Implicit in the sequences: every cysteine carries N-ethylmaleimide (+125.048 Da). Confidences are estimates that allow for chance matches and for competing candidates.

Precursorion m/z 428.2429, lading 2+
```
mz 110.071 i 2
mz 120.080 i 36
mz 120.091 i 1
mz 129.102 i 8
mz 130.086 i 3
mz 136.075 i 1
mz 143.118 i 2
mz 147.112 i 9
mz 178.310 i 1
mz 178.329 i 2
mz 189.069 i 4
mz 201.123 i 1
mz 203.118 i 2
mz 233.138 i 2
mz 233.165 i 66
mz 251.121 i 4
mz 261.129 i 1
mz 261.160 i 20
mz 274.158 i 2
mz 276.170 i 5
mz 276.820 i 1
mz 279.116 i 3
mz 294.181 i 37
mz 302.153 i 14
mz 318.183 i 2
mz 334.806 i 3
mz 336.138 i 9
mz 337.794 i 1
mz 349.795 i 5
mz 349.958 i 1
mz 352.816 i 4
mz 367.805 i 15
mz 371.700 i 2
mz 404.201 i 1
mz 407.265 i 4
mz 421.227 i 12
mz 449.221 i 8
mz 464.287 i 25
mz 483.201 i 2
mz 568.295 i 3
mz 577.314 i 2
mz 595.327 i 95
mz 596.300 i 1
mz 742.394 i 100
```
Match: IFMGIFK [near certain, 99%]
Calculated mass: 854.4724 Da | Precursor mass error: -1.4 ppm | Share of listed intensity explained: 89% | Bonds covered: 6 of 6 | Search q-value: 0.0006 | Measured neutral mass: 854.471 Da | Order taken from the database: none
Assignments:
```
mz 110.071 i 2 ann ?
mz 120.080 i 36 ann imm. F
mz 120.091 i 1 ann ?
mz 129.102 i 8 ann y1-H2O
mz 130.086 i 3 ann y1-NH3
mz 136.075 i 1 ann ?
mz 143.118 i 2 ann ?
mz 147.112 i 9 ann y1
mz 178.310 i 1 ann ?
mz 178.329 i 2 ann ?
mz 189.069 i 4 ann internal-MG
mz 201.123 i 1 ann ?
mz 203.118 i 2 ann ?
mz 233.138 i 2 ann ?
mz 233.165 i 66 ann a2
mz 251.121 i 4 ann internal-FM-CO
mz 261.129 i 1 ann ?
mz 261.160 i 20 ann b2
mz 274.158 i 2 ann ?
mz 276.170 i 5 ann y2-H2O
mz 276.820 i 1 ann ?
mz 279.116 i 3 ann internal-FM
mz 294.181 i 37 ann y2
mz 302.153 i 14 ann internal-MGI
mz 318.183 i 2 ann internal-GIF
mz 334.806 i 3 ann ?
mz 336.138 i 9 ann internal-FMG
mz 337.794 i 1 ann ?
mz 349.795 i 5 ann ?
mz 349.958 i 1 ann ?
mz 352.816 i 4 ann ?
mz 367.805 i 15 ann ?
mz 371.700 i 2 ann y6^2
mz 404.201 i 1 ann ?
mz 407.265 i 4 ann y3
mz 421.227 i 12 ann a4
mz 449.221 i 8 ann b4
mz 464.287 i 25 ann y4
mz 483.201 i 2 ann ?
mz 568.295 i 3 ann ?
mz 577.314 i 2 ann ?
mz 595.327 i 95 ann y5
mz 596.300 i 1 ann ?
mz 742.394 i 100 ann y6
```

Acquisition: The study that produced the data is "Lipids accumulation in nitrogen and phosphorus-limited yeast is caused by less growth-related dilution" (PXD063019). Organisms in this study: Yarrowia lipolytica and Rhodotorula toruloides. Recorded for this sample: strain: IFO0880; material: cells; method: label-free data-dependent acquisition, Orbitrap Fusion Lumos. Enzymatic digestion was performed using trypsin. The technique used to fragment the peptides was HCD.